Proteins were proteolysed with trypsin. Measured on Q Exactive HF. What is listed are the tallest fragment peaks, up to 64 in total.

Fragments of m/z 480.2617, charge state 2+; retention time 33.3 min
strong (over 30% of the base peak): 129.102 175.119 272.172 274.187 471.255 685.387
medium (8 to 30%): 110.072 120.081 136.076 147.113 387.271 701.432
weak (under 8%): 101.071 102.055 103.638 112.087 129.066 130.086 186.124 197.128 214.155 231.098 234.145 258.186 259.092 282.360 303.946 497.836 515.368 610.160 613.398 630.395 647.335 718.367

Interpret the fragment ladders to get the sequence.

The precursor's neutral mass is 958.509 Da, given m/z 480.2617 and charge 2+.

With water plus a proton (19.018) as the starting point, the y ladder from the C-terminus reads:
y1 175.119: +156.101 = R
y2 274.187: +99.068 = V
y3 387.271: +113.084 = L/I
y4 515.368: +128.097 = K
y5 630.395: +115.027 = D
y6 701.432: +71.037 = A
What remains between the final y ion and the whole peptide (MH+)? 258.08 = a gap consistent with E + E

From these steps alone: <258.08>ADKLVR. L stands for leucine or isoleucine, which have the same mass.

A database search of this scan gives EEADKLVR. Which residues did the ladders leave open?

The gap of 258.08 is EE, calculated 258.085.
Calculated mass 958.508 Da; observed 958.509 Da.

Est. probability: 99%
Interpreted peaks:
  102.06 a1
  112.09 immonium R-NH3
  175.12 y1
  231.10 a2
  258.19 y4²⁺
  259.09 b2
  274.19 y2
  387.27 y3
  471.26 p-H2O²⁺
  515.37 y4
  630.40 y5
  701.43 y6